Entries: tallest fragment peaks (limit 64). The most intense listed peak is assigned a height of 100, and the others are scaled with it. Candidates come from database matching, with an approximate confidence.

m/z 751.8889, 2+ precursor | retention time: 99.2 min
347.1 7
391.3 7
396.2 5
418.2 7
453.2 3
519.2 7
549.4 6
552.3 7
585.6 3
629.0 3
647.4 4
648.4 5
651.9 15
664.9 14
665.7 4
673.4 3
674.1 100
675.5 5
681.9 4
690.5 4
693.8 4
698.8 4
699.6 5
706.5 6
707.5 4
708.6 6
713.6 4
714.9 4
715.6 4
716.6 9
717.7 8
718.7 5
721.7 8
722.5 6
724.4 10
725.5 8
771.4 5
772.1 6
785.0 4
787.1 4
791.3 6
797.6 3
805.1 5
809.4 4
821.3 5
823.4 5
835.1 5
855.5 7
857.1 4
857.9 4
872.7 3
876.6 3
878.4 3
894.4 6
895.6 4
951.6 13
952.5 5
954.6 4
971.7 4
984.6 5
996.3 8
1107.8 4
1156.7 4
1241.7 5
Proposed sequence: RGQNEPVLGVDYR (55%) or another sequence or form (45%)
Measured neutral mass: 1501.763 Da
Annotated peaks:
347.1 7 none
391.3 7 none
396.2 5 none
418.2 7 none
453.2 3 y3
519.2 7 none
549.4 6 none
552.3 7 y4
585.6 3 none
629.0 3 none
647.4 4 none
648.4 5 none
651.9 15 none
664.9 14 b12^2+ or y12-18^2+
665.7 4 none
673.4 3 none
674.1 100 y12^2+
675.5 5 none
681.9 4 none
690.5 4 none
693.8 4 none
698.8 4 none
699.6 5 none
706.5 6 none
707.5 4 none
708.6 6 none
713.6 4 none
714.9 4 none
715.6 4 none
716.6 9 none
717.7 8 none
718.7 5 none
721.7 8 none
722.5 6 none
724.4 10 none
725.5 8 none
771.4 5 none
772.1 6 none
785.0 4 none
787.1 4 none
791.3 6 none
797.6 3 none
805.1 5 none
809.4 4 none
821.3 5 none
823.4 5 none
835.1 5 none
855.5 7 none
857.1 4 none
857.9 4 none
872.7 3 none
876.6 3 b8-18
878.4 3 none
894.4 6 b8
895.6 4 none
951.6 13 b9
952.5 5 b9 isotope
954.6 4 none
971.7 4 none
984.6 5 none
996.3 8 none
1107.8 4 none
1156.7 4 none
1241.7 5 none

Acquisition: The biological material was derived from Homo sapiens. Recorded for this sample: strain: 38HK (HPV38 E6/E7-transformed keratinocytes); material: nuclear protein extract; extract: tandem affinity purification (IgG then calmodulin). Protease used: trypsin. The instrument was LTQ Orbitrap Elite, and the fragmentation method was CID. Expect fragment mass errors of up to 0.5 m/z.